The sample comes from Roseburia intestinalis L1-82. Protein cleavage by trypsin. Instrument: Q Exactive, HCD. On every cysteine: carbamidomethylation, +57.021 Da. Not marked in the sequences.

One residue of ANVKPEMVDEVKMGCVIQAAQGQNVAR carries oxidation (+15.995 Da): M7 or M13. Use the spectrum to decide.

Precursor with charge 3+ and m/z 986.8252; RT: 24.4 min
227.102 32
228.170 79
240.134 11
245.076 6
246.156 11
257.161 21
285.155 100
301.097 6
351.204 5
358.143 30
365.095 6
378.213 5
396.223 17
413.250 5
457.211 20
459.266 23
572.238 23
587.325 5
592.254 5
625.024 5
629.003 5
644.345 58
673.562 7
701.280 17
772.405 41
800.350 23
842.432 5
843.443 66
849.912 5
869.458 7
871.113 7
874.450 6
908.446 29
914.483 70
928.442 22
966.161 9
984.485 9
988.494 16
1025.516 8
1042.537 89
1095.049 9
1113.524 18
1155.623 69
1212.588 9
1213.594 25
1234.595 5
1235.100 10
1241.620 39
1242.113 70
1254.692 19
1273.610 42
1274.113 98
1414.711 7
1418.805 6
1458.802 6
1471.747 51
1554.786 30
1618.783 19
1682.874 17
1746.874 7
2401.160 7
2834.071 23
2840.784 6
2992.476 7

The modification is on M13: ANVKPEMVDEVKM[Oxidation]GCVIQAAQGQNVAR. The ion evidence from b9 at 984.485, b10 at 1113.524 and y15 at 1618.783 matches a modified M13 and not a modification on M7.

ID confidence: confident, 99%
Assigned peaks: 227.102 internal-PE; 228.170 internal-VK; 245.076 internal-DE; 246.156 y2; 257.161 a3; 285.155 b3; 358.143 internal-PEM; 365.095 internal-M[Oxidation]GC; 396.223 b4-NH3; 413.250 b4; 457.211 internal-PEMV; 459.266 y4; 572.238 internal-PEMVD; 587.325 y5; 644.345 y6; 701.280 internal-PEMVDE; 772.405 y7; 843.443 y8; 869.458 b8; 914.483 y9; 984.485 b9; 1025.516 y10-NH3; 1042.537 y10; 1095.049 y20 2+; 1113.524 b10; 1155.623 y11; 1212.588 b11; 1241.620 y23-CH4SO 2+; 1242.113 y23-CH4SO 2+ 13C; 1254.692 y12; 1273.610 y23 2+; 1274.113 y23 2+ 13C; 1414.711 y13; 1471.747 y14; 1554.786 y15-CH4SO; 1618.783 y15; 1682.874 y16-CH4SO; 1746.874 y16